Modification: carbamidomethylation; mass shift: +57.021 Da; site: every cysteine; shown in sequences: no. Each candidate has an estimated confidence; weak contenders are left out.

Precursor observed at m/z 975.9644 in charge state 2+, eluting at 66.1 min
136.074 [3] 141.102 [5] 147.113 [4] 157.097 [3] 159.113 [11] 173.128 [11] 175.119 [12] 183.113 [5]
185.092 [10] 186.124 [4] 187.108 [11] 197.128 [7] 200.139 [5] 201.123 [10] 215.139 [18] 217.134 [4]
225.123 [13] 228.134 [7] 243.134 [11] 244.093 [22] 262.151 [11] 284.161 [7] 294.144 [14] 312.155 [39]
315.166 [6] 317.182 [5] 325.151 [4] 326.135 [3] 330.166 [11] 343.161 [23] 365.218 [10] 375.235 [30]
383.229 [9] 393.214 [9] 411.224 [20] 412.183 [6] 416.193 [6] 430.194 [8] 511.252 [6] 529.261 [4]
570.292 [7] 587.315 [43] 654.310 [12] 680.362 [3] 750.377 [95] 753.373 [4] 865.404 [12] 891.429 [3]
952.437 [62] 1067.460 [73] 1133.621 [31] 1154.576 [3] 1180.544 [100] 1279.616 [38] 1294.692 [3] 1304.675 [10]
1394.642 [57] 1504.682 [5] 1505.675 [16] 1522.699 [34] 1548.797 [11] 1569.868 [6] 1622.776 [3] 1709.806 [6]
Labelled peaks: 175.12 is y1 +R | 262.15 is y2 +S | 375.24 is y3 +I | 587.32 is y5 +PD | 750.38 is y6 +Y | 865.40 is y7 +D | 952.44 is y8 +S | 1067.46 is y9 +D | 1180.54 is y10 +I | 1279.62 is y11 +V | 1394.64 is y12 +D | 1522.70 is y13 +Q | 243.13 is b2 +EL | 330.17 is b3 +S | 570.29 is y5-NH3 | 1504.68 is y13-H2O | 1505.68 is y13-NH3 | 225.12 is b2-H2O | 312.16 is b3-H2O | 411.22 is b4-H2O | 654.31 is b6-H2O | 753.37 is b7-H2O | 215.14 is a2 | 159.11 is internal SV-CO | 187.11 is internal SV | 200.14 is internal VQ-CO | 228.13 is internal VQ | 244.09 is internal QD | 315.17 is internal SVQ | 343.16 is internal VQD | 430.19 is internal SVQD | 136.07 is immonium Y
Possible identities:
#1 ELSVQDVIDSDYPDISR [almost certain, 99%]
Modifications: none; Chemical formula: C83H131N21O33; Precursor error: -3.9 ppm; Matched intensity: 78%; Cleavages seen: 14 of 16; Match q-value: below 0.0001; Observed mass: 1949.914 Da; Order not fixed by the main ion series: E1-L2, P13-D14
Apparently also in the isolation window: TVTTPFGNPSGVLTEGFVK/2 at m/z 976.01, with 147.11 is y1 | 201.12 is b2 | 680.36 is y6 | 1133.62 is y11 | 1304.68 is y13 | 1548.80 is y15

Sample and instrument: organism=Schistosoma mansoni. The enzyme used for digestion was trypsin.